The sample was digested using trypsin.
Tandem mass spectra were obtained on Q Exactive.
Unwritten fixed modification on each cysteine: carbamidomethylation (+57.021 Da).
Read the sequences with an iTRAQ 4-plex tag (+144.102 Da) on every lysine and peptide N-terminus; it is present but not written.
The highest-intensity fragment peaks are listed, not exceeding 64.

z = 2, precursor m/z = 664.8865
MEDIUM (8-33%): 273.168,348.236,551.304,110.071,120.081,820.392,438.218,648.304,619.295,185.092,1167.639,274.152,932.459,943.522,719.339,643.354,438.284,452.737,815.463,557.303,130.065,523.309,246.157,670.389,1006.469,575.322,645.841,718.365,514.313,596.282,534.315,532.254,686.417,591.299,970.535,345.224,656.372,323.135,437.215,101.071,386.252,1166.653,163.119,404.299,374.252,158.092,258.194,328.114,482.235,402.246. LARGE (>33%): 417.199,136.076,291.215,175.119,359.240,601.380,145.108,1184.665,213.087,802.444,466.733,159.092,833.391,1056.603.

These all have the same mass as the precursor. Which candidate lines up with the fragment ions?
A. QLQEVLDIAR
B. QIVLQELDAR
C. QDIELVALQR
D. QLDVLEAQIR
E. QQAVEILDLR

Answer: A

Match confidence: firm, 99%
Explained peaks: 101.071 immonium Q; 145.108 cleaved tag; 158.092 y(1)-17; 175.119 y(1); 246.157 y(2); 273.168 b(1); 359.240 y(3); 386.252 b(2); 514.313 b(3); 643.354 b(4); 656.372 precursor-17(2+); 686.417 y(6); 815.463 y(7); 943.522 y(8); 970.535 b(7); 1056.603 y(9)